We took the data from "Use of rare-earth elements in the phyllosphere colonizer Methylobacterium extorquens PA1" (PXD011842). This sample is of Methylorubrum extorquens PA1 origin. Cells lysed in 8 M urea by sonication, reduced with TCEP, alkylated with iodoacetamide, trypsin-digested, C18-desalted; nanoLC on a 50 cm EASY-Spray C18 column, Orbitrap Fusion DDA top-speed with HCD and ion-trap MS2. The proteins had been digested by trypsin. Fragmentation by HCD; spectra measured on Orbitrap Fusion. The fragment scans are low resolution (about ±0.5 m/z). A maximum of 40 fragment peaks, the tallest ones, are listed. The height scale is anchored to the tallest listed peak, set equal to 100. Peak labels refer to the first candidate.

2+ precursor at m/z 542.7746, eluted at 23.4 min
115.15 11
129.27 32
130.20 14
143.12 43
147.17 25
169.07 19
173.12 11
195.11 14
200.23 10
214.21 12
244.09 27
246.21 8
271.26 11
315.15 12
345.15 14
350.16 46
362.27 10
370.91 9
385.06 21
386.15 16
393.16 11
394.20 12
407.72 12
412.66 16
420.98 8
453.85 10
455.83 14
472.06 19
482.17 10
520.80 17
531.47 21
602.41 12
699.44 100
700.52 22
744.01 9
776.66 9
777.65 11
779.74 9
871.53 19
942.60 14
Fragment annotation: y2 246.21; y5 531.47; y6 602.41; y7 699.44; y7(2+) 350.16; y8(2+) 407.72; y9 871.53; y10 942.60; y10(2+) 472.06; b2 143.12; b3 214.21; b4 271.26; a2 115.15; y7 isotope 700.52
Best hit: AAAGDPAADVAR
ID confidence: 0.99
Could also be: -
Calculated monoisotopic mass: 1083.5309 Da
Explained intensity: 49%
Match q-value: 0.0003
Source protein: Putative phosphotransferase (TK0001_4221, A0A2N9AU37)
Protein's organism: Methylorubrum extorquens
Precursor neutral mass: 1083.535 Da